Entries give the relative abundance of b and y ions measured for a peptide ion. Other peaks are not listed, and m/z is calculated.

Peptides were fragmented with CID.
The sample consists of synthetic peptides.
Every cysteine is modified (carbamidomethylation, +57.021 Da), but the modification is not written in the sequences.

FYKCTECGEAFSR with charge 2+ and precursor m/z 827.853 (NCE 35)
262.151 3 y_2
311.139 2 b_2
409.219 6 y_3
413.679 2 y_7++
439.234 3 b_3
480.257 21 y_4
599.265 21 b_4
608.740 2 y_10++
609.299 7 y_5
666.321 19 y_6
672.787 100 y_11++
697.281 3 b_11++
700.312 5 b_5
740.797 2 b_12++
754.319 32 y_12++
955.394 27 y_8
989.386 4 b_7
1046.407 3 b_8
1056.442 58 y_9
1175.450 7 b_9
1216.472 88 y_10
1246.487 4 b_10
1344.567 13 y_11
1393.555 4 b_11
1480.587 2 b_12

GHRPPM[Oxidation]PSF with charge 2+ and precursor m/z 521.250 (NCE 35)
166.086 5 y_1
195.088 14 b_2
253.118 7 y_2
346.668 5 b_6++
350.171 59 y_3
351.189 46 b_3
395.195 8 b_7++
438.711 91 b_8++
448.242 8 b_4
492.740 9 y_8++
497.206 4 y_4
545.294 3 b_5
691.312 43 y_6
692.330 100 b_6
847.413 36 y_7
876.414 2 b_8

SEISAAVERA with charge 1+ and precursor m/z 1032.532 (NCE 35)
375.199 1 y_3
417.198 1 b_4
474.267 4 y_4
545.304 6 y_5
559.272 9 b_6
616.341 6 y_6
658.341 4 b_7
703.373 3 y_7
787.383 4 b_8
816.457 100 y_8
943.484 38 b_9
945.500 2 y_9

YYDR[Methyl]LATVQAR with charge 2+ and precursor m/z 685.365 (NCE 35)
246.156 4 y_2
327.134 4 b_2
374.215 4 y_3
379.730 3 y_7++
398.703 2 b_6++
442.161 4 b_3
449.227 2 b_7++
464.788 100 y_8++
473.283 4 y_4
498.761 4 b_8++
522.301 13 y_9++
562.790 5 b_9++
574.331 15 y_5
598.309 6 b_10++
603.833 8 y_10++
612.278 12 b_4
645.368 34 y_6
725.362 4 b_5
758.452 35 y_7
796.399 9 b_6
897.446 7 b_7
928.569 1 y_8
996.515 17 b_8
1043.596 2 y_9
1124.573 13 b_9
1195.611 13 b_10

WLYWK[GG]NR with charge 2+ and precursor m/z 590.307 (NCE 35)
175.119 1 y_1
289.162 9 y_2
300.171 29 b_2
440.725 22 y_5++
446.229 3 b_5++
463.234 19 b_3
497.267 2 y_6++
531.300 25 y_3
649.313 4 b_4
717.379 39 y_4
880.442 100 y_5
891.451 7 b_5
993.526 5 y_6
1005.494 3 b_6

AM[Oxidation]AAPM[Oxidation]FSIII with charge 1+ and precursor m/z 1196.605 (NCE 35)
592.370 7 y_5
605.242 2 b_6
752.311 10 b_7
836.459 63 y_7
839.343 7 b_8
907.496 5 y_8
952.427 62 b_9
978.533 5 y_9
1065.511 100 b_10
1125.568 5 y_10

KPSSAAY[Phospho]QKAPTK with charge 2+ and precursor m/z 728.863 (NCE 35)
226.155 24 b_2
248.160 4 y_2
271.650 1 b_6++
313.187 5 b_3
345.213 49 y_3
393.165 1 b_7++
400.219 4 b_4
416.250 23 y_4
458.220 7 y_7++
471.256 10 b_5
521.242 4 b_9++
529.258 6 y_9++
542.293 8 b_6
544.345 4 y_5
556.760 3 b_10++
572.774 10 y_10++
605.287 13 b_11++
616.290 77 y_11++
655.811 31 b_12++
664.816 100 y_12++
672.404 6 y_6
785.323 4 b_7
913.382 16 b_8
915.434 25 y_7
986.471 26 y_8
1041.476 17 b_9
1057.508 13 y_9
1112.514 34 b_10
1144.540 28 y_10
1231.572 31 y_11
1328.625 12 y_12

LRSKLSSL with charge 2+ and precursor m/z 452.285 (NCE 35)
132.102 2 y_1
219.134 14 y_2
243.163 1 b_4++
270.192 11 b_2
299.705 3 b_5++
306.166 4 y_3
343.221 13 b_6++
357.224 3 b_3
386.737 44 b_7++
395.743 100 y_7++
419.250 2 y_4
485.319 14 b_4
547.345 1 y_5
598.404 30 b_5
634.377 7 y_6
685.436 14 b_6
772.468 6 b_7
790.478 5 y_7

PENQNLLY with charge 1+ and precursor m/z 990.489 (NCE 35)
341.146 16 b_3
408.249 3 y_3
469.204 40 b_4
522.292 1 y_4
583.247 36 b_5
650.351 4 y_5
696.331 83 b_6
764.394 19 y_6
809.415 100 b_7